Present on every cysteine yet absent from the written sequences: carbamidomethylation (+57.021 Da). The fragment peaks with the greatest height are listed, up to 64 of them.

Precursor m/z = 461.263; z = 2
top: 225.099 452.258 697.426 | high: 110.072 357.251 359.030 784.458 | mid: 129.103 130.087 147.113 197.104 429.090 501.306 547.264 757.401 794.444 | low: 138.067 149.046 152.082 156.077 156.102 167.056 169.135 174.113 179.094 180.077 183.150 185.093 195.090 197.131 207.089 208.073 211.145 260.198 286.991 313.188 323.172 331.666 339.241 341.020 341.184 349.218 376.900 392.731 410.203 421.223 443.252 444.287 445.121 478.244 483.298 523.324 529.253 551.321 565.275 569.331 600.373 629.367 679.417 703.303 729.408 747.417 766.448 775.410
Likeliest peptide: HSPVGSPLK, 0.99
Modified residues: none | Chemical formula: C41H68N12O12 | Bonds covered: 8 of 8 | Protein match: Mitogen-activated protein kinase 6 (MAPK6, Q16659) | Taxon: Homo sapiens | Neutral mass: 920.511 Da | Order taken from the database: none
Assignments: 697.43: y7, 225.10: b2, 452.26: precursor-18^2, 110.07: imm. H, 784.46: y8, 357.25: y3, 147.11: y1, 547.26: b6-18, 197.10: a2, 129.10: y1-18, 501.31: y5, 130.09: y1-17, 757.40: b8-18, 565.28: b6, 679.42: y7-18, 775.41: b8, 341.18: internal SPVG, 600.37: y6, 766.45: y8-18, 207.09: b2-18, 260.20: y2, 551.32: internal PVGSPL, 183.15: internal PL-28, 211.15: internal PL, 349.22: y7^2, 747.42: a8, 421.22: b4, 444.29: y4, 339.24: y3-18, 331.67: b7^2, 483.30: y5-18, 197.13: internal PV, 392.73: y8^2, 478.24: b5, 169.14: internal PV-28, 185.09: internal SP

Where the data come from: The sample was taken from Homo sapiens. Peptides were fragmented with HCD.